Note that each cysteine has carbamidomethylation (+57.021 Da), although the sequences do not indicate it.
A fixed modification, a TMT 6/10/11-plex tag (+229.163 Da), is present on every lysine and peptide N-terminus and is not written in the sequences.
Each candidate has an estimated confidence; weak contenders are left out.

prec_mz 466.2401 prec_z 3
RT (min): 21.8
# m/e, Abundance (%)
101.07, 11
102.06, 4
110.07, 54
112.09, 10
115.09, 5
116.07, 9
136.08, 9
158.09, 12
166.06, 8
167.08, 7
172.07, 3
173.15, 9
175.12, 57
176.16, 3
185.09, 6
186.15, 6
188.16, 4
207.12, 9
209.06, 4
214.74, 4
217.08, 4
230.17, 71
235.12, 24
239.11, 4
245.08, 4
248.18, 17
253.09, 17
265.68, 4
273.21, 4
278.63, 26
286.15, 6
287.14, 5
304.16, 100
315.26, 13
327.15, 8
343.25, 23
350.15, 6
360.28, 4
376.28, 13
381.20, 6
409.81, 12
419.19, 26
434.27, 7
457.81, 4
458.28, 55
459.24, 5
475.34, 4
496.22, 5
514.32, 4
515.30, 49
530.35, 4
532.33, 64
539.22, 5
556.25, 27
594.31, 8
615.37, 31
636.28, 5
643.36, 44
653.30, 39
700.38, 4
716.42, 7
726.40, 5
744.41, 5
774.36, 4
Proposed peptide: LDGQTPHDER (very high)
Modifications: only the fixed ones
Molecular formula: C55[13C]4H94N17[15N]O21
Calculated mass: 1395.6945 Da
Matched intensity: 75%
Backbone bonds with an ion: 9 of 9
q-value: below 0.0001
Protein's organism: Mus musculus
Residues whose order the peaks leave open: none
Matched peaks:
m/z 101.07: immonium Q
m/z 102.06: immonium E
m/z 110.07: immonium H
m/z 112.09: immonium R-NH3
m/z 158.09: y1-NH3
m/z 175.12: y1
m/z 207.12: int(PH-CO)
m/z 217.08: int(DE-CO)
m/z 230.17: intact tag
m/z 235.12: int(PH)
m/z 245.08: int(DE)
m/z 253.09: int(HD)
m/z 278.63: y4(2+)
m/z 286.15: y2-H2O
m/z 287.14: y2-NH3
m/z 304.16: y2
m/z 315.26: a1
m/z 327.15: y5(2+)
m/z 343.25: b1
m/z 350.15: int(PHD)
m/z 419.19: y3
m/z 458.28: b2
m/z 515.30: b3
m/z 539.22: y4-NH3
m/z 556.25: y4
m/z 615.37: a4
m/z 636.28: y5-NH3
m/z 643.36: b4
m/z 653.30: y5
m/z 716.42: a5
m/z 726.40: b5-H2O
m/z 744.41: b5

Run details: organism=Mus musculus. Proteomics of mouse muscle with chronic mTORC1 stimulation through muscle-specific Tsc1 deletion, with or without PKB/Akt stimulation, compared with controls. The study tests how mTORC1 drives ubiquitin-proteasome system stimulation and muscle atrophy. The sample: material: skeletal muscle. Peptides were generated by digestion with trypsin. Data were collected on Q Exactive HF.